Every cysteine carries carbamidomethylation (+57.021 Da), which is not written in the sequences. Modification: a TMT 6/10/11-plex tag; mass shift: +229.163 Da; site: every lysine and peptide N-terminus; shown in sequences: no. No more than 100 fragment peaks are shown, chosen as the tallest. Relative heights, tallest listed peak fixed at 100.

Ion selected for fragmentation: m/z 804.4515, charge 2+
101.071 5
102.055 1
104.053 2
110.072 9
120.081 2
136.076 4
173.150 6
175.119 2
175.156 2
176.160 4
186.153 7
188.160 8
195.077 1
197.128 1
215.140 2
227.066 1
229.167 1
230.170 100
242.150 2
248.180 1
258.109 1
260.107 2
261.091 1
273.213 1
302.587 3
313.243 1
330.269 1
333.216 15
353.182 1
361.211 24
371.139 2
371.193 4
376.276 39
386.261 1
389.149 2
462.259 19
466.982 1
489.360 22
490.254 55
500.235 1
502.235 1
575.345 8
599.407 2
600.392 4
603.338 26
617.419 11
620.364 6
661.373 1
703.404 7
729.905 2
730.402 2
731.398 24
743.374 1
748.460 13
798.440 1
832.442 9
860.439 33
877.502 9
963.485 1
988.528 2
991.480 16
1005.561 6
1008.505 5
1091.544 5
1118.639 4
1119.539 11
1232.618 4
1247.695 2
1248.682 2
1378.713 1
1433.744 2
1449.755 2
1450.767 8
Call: MELQEMQLK
Conf.: firm, 99%
Calculated mass: 1606.8828 Da; Error: +3.5 ppm; Matched intensity: 84%; Bond coverage: 8 of 8; Organism: Mus musculus; Observed mass: 1606.888 Da
Annotation: 376.276 [y1 +K]; 489.360 [y2 +L]; 617.419 [y3 +Q]; 748.460 [y4 +M]; 877.502 [y5 +E]; 1005.561 [y6 +Q]; 1118.639 [y7 +L]; 1247.695 [y8 +E]; 361.211 [b1 +M]; 490.254 [b2 +E]; 603.338 [b3 +L]; 731.398 [b4 +Q]; 860.439 [b5 +E]; 991.480 [b6 +M]; 1119.539 [b7 +Q]; 1232.618 [b8 +L]; 599.407 [y3-H2O]; 600.392 [y3-NH3]; 988.528 [y6-NH3]; 333.216 [a1]; 462.259 [a2]; 575.345 [a3]; 703.404 [a4]; 832.442 [a5]; 963.485 [a6]; 1091.544 [a7]; 242.150 [int(LQ)]; 258.109 [int(QE)]; 260.107 [int(MQ)]; 261.091 [int(EM)]; 353.182 [int(ELQ-H2O)]; 371.139 [int(QEM-H2O)]; 371.193 [int(ELQ)]; 389.149 [int(QEM)]; 500.235 [int(ELQE)]; 502.235 [int(LQEM)]; 101.071 [immonium Q]; 102.055 [immonium E]; 104.053 [immonium M]; 230.170 [tag ion]

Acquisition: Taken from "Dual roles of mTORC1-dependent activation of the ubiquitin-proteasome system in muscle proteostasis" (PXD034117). The biological source of the sample is Mus musculus. Recorded for this sample: material: skeletal muscle. Digestion protease: trypsin. MS/MS acquired on Q Exactive HF.